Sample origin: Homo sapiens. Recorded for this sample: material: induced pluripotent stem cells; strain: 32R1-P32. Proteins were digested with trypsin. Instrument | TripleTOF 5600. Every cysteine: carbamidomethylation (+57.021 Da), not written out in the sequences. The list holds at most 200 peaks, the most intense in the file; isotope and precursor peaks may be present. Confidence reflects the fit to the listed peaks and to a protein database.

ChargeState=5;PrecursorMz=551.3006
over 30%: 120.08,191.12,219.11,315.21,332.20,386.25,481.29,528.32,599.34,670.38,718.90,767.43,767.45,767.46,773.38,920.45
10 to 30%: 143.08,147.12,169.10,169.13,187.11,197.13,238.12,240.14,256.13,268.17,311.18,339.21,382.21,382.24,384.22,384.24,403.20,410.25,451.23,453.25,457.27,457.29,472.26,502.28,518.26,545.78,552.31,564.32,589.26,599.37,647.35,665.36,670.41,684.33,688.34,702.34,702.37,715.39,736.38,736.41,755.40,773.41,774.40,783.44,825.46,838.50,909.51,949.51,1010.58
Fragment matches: 120.08 immonium F | 143.08 AA internal | 147.12 y1 | 169.10 AP internal | 169.13 PV-CO internal | 191.12 a2 | 197.13 PV internal | 219.11 b2 | 240.14 AAP internal | 256.13 PSA internal | 268.17 APV internal | 315.21 y3 | 332.20 b3 | 382.21 PAAAA internal | 384.22 y9++ | 386.25 y4 | 403.20 PSAF internal | 453.25 PAAAAA internal | 457.27 y5 | 518.26 b5 | 528.32 y6 | 599.34 y7 | 670.38 y8 | 684.33 b7-H2O | 702.34 b7 | 767.45 y9 | 773.38 b8 | 838.50 y10 | 909.51 y11 | 920.45 b9 | 1010.58 y12
Interpretation: AFLADPSAFVAAAPVAAATTAAPAAAAAPAK (0.99)
Modifications: none
Formula: C126H198N32O37
Calculated mass: 2751.4596 Da
Mass error: +2.6 ppm
Explained intensity: 60%
Cleavages seen: 17 of 30
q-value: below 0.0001
Taxon: Homo sapiens
Measured neutral mass: 2751.467 Da
Stretches of unproven order: A1-F2, A4-D5, P6-S7, V10-T19, P29-A30